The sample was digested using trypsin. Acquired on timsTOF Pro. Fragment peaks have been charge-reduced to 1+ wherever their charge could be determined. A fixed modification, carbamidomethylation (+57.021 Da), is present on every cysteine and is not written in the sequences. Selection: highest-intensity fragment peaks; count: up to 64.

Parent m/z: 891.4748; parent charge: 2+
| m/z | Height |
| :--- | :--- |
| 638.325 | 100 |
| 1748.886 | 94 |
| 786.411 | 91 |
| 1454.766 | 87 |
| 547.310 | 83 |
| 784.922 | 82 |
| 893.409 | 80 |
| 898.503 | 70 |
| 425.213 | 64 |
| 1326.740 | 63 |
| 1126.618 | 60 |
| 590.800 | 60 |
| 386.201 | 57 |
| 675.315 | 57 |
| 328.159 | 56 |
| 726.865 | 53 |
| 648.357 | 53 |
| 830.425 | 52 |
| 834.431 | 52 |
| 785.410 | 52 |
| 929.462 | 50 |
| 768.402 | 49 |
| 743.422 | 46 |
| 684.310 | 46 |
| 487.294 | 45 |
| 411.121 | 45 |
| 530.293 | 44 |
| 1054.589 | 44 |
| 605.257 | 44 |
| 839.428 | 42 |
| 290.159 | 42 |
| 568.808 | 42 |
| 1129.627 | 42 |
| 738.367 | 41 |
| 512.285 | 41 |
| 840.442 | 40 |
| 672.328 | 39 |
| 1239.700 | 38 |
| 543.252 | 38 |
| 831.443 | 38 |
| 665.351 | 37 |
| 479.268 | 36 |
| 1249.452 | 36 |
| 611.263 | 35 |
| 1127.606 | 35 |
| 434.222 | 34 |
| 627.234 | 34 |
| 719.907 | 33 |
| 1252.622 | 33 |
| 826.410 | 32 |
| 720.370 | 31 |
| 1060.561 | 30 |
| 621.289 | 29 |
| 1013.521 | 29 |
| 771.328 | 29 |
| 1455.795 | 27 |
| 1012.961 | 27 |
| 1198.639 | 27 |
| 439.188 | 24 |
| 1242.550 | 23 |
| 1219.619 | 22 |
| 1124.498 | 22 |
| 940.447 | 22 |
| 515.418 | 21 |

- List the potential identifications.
  1. NVNQSLLDLHTLASEK: 0.99

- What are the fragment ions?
  m/z 434.222: y4
m/z 547.310: y5
m/z 648.357: y6
m/z 785.410: y7
m/z 898.503: y8
m/z 1013.521: y9
m/z 1126.618: y10
m/z 1239.700: y11
m/z 1326.740: y12
m/z 1454.766: y13
m/z 784.922: y14^2
m/z 328.159: b3
m/z 543.252: b5
m/z 768.402: y7-NH3
m/z 439.188: b4-NH3
m/z 638.325: b6-H2O

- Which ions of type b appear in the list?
  b3 and b5.